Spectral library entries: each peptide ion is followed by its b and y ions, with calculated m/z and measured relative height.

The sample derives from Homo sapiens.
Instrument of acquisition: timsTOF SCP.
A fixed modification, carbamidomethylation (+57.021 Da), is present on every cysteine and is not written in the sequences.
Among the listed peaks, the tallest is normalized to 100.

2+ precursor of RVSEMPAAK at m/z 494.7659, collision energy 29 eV
ion at 289.187, 30 y3;
ion at 343.209, 27 b3;
ion at 386.240, 35 y4;
ion at 472.251, 92 b4;
ion at 517.280, 22 y5;
ion at 603.292, 100 b5;
ion at 646.323, 13 y6;
ion at 700.345, 21 b6;
ion at 733.355, 28 y7;
ion at 771.382, 48 b7;
ion at 832.423, 24 y8;
ion at 842.419, 22 b8

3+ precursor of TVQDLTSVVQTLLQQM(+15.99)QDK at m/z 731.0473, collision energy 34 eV
ion at 329.182, 100 b3;
ion at 444.209, 78 b4;
ion at 665.292, 20 y5;
ion at 793.351, 52 y6;
ion at 931.980, 33 y16²⁺;
ion at 943.509, 85 b9;
ion at 1120.567, 50 y9

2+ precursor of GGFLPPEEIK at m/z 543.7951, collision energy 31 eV
ion at 260.197, 37 y2;
ion at 262.119, 50 b3;
ion at 375.203, 37 b4;
ion at 389.239, 40 y3;
ion at 518.282, 22 y4;
ion at 615.335, 31 y5;
ion at 712.388, 100 y6;
ion at 825.472, 39 y7;
ion at 827.393, 24 b8;
ion at 972.540, 20 y8

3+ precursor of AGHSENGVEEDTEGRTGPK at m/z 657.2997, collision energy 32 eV
ion at 353.157, 81 b4;
ion at 423.227, 67 y8²⁺;
ion at 441.191, 77 b9²⁺;
ion at 482.199, 81 b5;
ion at 545.262, 50 y10²⁺;
ion at 563.226, 6 b11²⁺;
ion at 609.784, 75 y11²⁺;
ion at 615.357, 57 y6;
ion at 653.264, 70 b7;
ion at 659.318, 55 y12²⁺;
ion at 744.400, 54 y7;
ion at 744.850, 70 y14²⁺;
ion at 752.332, 23 b8;
ion at 809.371, 100 y15²⁺;
ion at 845.448, 29 y8;
ion at 852.887, 84 y16²⁺;
ion at 881.375, 55 b9;
ion at 960.474, 70 y9;
ion at 1010.417, 34 b10;
ion at 1089.517, 84 y10

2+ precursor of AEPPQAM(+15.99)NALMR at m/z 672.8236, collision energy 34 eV
ion at 395.193, 80 b4;
ion at 604.324, 96 y5;
ion at 751.359, 33 y6;
ion at 855.367, 43 b8;
ion at 950.455, 100 y8;
ion at 1047.507, 64 y9;
ion at 1144.560, 41 y10

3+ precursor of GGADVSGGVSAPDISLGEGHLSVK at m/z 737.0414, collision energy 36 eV
ion at 301.114, 96 b4;
ion at 320.692, 72 y6²⁺;
ion at 333.213, 48 y3;
ion at 400.183, 81 b5;
ion at 413.725, 48 y8²⁺;
ion at 446.297, 43 y4;
ion at 487.215, 78 b6;
ion at 513.783, 25 y10²⁺;
ion at 544.236, 37 b7;
ion at 570.325, 14 y11²⁺;
ion at 583.356, 39 y5;
ion at 601.258, 29 b8;
ion at 640.378, 41 y6;
ion at 676.364, 97 y13²⁺;
ion at 700.326, 41 b9;
ion at 711.883, 66 y14²⁺;
ion at 755.399, 79 y15²⁺;
ion at 769.420, 46 y7;
ion at 787.358, 42 b10;
ion at 804.933, 56 y16²⁺;
ion at 826.442, 82 y8;
ion at 833.444, 43 y17²⁺;
ion at 858.395, 34 b11;
ion at 861.955, 100 y18²⁺;
ion at 882.413, 60 b20²⁺;
ion at 905.471, 45 y19²⁺;
ion at 939.526, 57 y9;
ion at 955.005, 48 y20²⁺;
ion at 1012.518, 45 y21²⁺;
ion at 1026.558, 38 y10;
ion at 1070.475, 47 b13;
ion at 1139.642, 32 y11;
ion at 1351.722, 37 y13

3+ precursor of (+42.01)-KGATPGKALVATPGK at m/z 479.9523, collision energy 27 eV
ion at 204.134, 33 y2;
ion at 286.674, 39 y6²⁺;
ion at 301.187, 31 y3;
ion at 341.698, 10 b7²⁺;
ion at 377.216, 44 b8²⁺;
ion at 402.235, 20 y4;
ion at 473.272, 100 y5;
ion at 497.272, 32 b5;
ion at 554.293, 27 b6;
ion at 569.335, 46 b12²⁺;
ion at 572.340, 78 y6;
ion at 646.372, 3 b14²⁺;
ion at 682.388, 8 b7;
ion at 685.424, 11 y7;
ion at 753.425, 45 b8;
ion at 756.461, 35 y8;
ion at 866.509, 22 b9;
ion at 884.556, 25 y9

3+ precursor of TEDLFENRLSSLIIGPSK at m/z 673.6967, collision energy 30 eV
ion at 231.098, 25 b2;
ion at 331.198, 26 y3;
ion at 346.124, 100 b3;
ion at 388.219, 34 y4;
ion at 459.209, 43 b4;
ion at 501.303, 34 y5;
ion at 559.777, 24 b9²⁺;
ion at 585.864, 22 y11²⁺;
ion at 603.293, 36 b10²⁺;
ion at 606.277, 16 b5;
ion at 614.387, 23 y6;
ion at 642.885, 26 y12²⁺;
ion at 646.810, 23 b11²⁺;
ion at 707.407, 28 y13²⁺;
ion at 727.471, 29 y7;
ion at 759.894, 13 b13²⁺;
ion at 780.941, 27 y14²⁺;
ion at 814.503, 13 y8;
ion at 816.436, 24 b14²⁺;
ion at 837.483, 27 y15²⁺;
ion at 844.946, 29 b15²⁺;
ion at 894.996, 31 y16²⁺;
ion at 901.535, 26 y9;
ion at 959.518, 28 y17²⁺;
ion at 1014.619, 11 y10

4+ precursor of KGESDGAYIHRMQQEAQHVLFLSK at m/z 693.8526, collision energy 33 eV
ion at 422.258, 100 y7²⁺;
ion at 494.297, 20 y4;
ion at 517.225, 44 b5;
ion at 607.381, 66 y5;
ion at 645.284, 36 b7;
ion at 706.450, 33 y6;
ion at 779.906, 57 y13²⁺;
ion at 843.509, 49 y7;
ion at 865.899, 50 b15²⁺;
ion at 901.418, 46 b16²⁺;
ion at 965.447, 81 b17²⁺;
ion at 971.567, 46 y8;
ion at 1083.511, 31 b19²⁺

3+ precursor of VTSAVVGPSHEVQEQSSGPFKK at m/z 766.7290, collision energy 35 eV
ion at 359.193, 100 b4;
ion at 458.261, 69 b5;
ion at 557.329, 26 b6;
ion at 576.350, 15 y5;
ion at 614.351, 61 b7;
ion at 750.414, 46 y7;
ion at 871.429, 59 y16²⁺;
ion at 920.963, 58 y17²⁺;
ion at 970.497, 58 y18²⁺;
ion at 1049.532, 65 y20²⁺

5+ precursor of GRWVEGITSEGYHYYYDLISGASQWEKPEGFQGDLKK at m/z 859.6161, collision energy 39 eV
ion at 343.174, 68 b6²⁺;
ion at 388.292, 42 y3;
ion at 399.716, 73 b7²⁺;
ion at 446.748, 64 y8²⁺;
ion at 450.240, 60 b8²⁺;
ion at 503.319, 19 y4;
ion at 559.796, 49 y10²⁺;
ion at 560.340, 56 y5;
ion at 623.843, 63 y11²⁺;
ion at 628.320, 39 b5;
ion at 685.342, 36 b6;
ion at 688.364, 69 y12²⁺;
ion at 688.399, 16 y6;
ion at 781.404, 52 y13²⁺;
ion at 798.426, 29 b7;
ion at 818.381, 50 b14²⁺;
ion at 835.467, 20 y7;
ion at 845.433, 42 y14²⁺;
ion at 888.949, 30 y15²⁺;
ion at 892.489, 45 y8;
ion at 899.473, 46 b8;
ion at 899.913, 49 b15²⁺;
ion at 924.468, 36 y16²⁺;
ion at 952.979, 25 y17²⁺;
ion at 981.444, 45 b16²⁺;
ion at 996.495, 74 y18²⁺;
ion at 1038.958, 100 b17²⁺;
ion at 1053.037, 75 y19²⁺;
ion at 1095.500, 44 b18²⁺;
ion at 1118.584, 28 y10;
ion at 1152.042, 54 b19²⁺

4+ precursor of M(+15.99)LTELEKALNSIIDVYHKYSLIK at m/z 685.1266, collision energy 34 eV
ion at 261.127, 44 b2;
ion at 362.174, 100 b3;
ion at 444.769, 69 y7²⁺;
ion at 460.313, 31 y4;
ion at 491.217, 67 b4;
ion at 526.300, 83 y8²⁺;
ion at 604.301, 50 b5;
ion at 623.376, 46 y5;
ion at 689.890, 78 y11²⁺;
ion at 733.344, 54 b6;
ion at 751.471, 69 y6;
ion at 789.948, 77 y13²⁺;
ion at 794.419, 12 b14²⁺;
ion at 846.970, 31 y14²⁺;
ion at 888.530, 41 y7;
ion at 903.512, 55 y15²⁺;
ion at 932.476, 77 b8;
ion at 939.030, 44 y16²⁺;
ion at 1003.078, 67 y17²⁺;
ion at 1045.560, 40 b9;
ion at 1051.594, 53 y8;
ion at 1067.599, 28 y18²⁺

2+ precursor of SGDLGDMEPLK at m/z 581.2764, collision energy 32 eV
ion at 260.088, 14 b3;
ion at 260.197, 22 y2;
ion at 357.250, 21 y3;
ion at 373.172, 23 b4;
ion at 430.193, 21 b5;
ion at 486.292, 41 y4;
ion at 545.220, 15 b6;
ion at 617.333, 33 y5;
ion at 676.261, 12 b7;
ion at 732.360, 58 y6;
ion at 789.381, 100 y7;
ion at 805.303, 13 b8;
ion at 902.356, 8 b9;
ion at 902.465, 19 y8;
ion at 1017.492, 13 y9